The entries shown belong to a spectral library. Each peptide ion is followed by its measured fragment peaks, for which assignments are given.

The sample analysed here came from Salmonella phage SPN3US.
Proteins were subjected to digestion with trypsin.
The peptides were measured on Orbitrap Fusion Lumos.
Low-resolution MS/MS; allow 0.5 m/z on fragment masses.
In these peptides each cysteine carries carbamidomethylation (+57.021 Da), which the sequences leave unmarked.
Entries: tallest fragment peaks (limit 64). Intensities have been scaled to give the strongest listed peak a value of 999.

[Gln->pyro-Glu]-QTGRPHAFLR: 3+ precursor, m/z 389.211
110.10 / 254 = immonium H;
112.10 / 46 = b1;
115.18 / 44;
120.10 / 730 = immonium F;
140.12 / 149;
147.19 / 30;
158.20 / 54;
159.19 / 29;
162.13 / 41;
166.11 / 31;
172.06 / 46;
175.14 / 243 = y1;
185.15 / 85 = a2;
191.21 / 63;
195.11 / 39 = b2-H2O;
197.12 / 66;
207.14 / 348;
210.80 / 46;
213.44 / 65;
214.23 / 30;
219.23 / 59;
226.22 / 36;
233.14 / 42;
235.24 / 75;
244.27 / 322;
261.15 / 87;
271.20 / 111 = y2-NH3;
288.26 / 150 = y2;
294.60 / 30;
307.73 / 75;
315.16 / 131;
316.71 / 999;
322.38 / 142 = y5^2+;
330.67 / 235 = b6^2+;
331.28 / 35;
352.45 / 45;
363.18 / 27;
366.27 / 53 = b7^2+;
369.49 / 30;
370.84 / 173 = y6^2+;
398.27 / 40;
418.39 / 38;
420.35 / 93;
426.25 / 538 = b4;
427.24 / 67 = b4 isotope;
435.29 / 422 = y3;
436.22 / 44 = y3 isotope;
439.97 / 41;
444.30 / 95;
469.08 / 65;
477.24 / 115 = y8^2+;
477.86 / 43;
506.30 / 650 = y4;
507.30 / 106 = y4 isotope;
523.20 / 108 = b5;
531.40 / 34;
543.31 / 140;
630.36 / 260;
632.38 / 36;
643.39 / 106 = y5;
660.37 / 116 = b6;
678.41 / 27;
731.43 / 27 = b7;
740.47 / 63 = y6
Match confidence: confident, 99%